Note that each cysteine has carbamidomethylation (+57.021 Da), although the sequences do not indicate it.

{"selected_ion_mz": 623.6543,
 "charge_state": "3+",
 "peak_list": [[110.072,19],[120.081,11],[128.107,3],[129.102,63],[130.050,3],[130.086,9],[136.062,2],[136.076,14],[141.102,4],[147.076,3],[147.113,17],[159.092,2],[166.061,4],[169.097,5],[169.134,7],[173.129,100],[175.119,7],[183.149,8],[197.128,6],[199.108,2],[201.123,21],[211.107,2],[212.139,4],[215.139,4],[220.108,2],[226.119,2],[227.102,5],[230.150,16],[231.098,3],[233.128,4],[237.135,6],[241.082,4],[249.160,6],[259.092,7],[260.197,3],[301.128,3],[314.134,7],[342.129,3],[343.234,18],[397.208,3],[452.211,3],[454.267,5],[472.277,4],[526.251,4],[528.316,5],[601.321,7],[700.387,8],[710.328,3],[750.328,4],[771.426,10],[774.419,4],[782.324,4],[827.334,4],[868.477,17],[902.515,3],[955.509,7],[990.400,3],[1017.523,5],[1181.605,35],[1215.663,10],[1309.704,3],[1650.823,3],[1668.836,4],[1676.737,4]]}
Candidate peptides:
  SLEETKPESPAVEEPVK 99%
PTMs: none
Formula: C81H133N19O31
Monoisotopic mass: 1867.9415 Da
Error: -0.2 ppm
Intensity explained: 71%
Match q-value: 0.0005
Stretches of unproven order: S1-L2, E3-T5, P7-E8, P15-V16
Peak annotations: 147.113 (y_1) | 343.234 (y_3) | 472.277 (y_4) | 601.321 (y_5) | 700.387 (y_6) | 771.426 (y_7) | 868.477 (y_8) | 955.509 (y_9) | 1181.605 (y_11) | 1309.704 (y_12) | 1668.836 (y_15) | 201.123 (b_2) | 129.102 (y_1-H2O) | 130.086 (y_1-NH3) | 454.267 (y_4-H2O) | 1650.823 (y_15-H2O) | 173.129 (a_2) | 141.102 (int. PA-CO) | 169.097 (int. PA) | 169.134 (int. PV-CO) | 197.128 (int. PV) | 199.108 (int. PE-CO) | 212.139 (int. TK-H2O) | 227.102 (int. PE) | 230.150 (int. TK) | 231.098 (int. ET) | 241.082 (int. EE-H2O) | 259.092 (int. EE) | 314.134 (int. PES) | 397.208 (int. PAVE) | 526.251 (int. PAVEE)

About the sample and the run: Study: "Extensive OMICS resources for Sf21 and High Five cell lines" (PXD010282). The study's record names Spodoptera frugiperda and Trichoplusia ni. Protease: trypsin. Note that fragments of known charge are reported as if singly charged.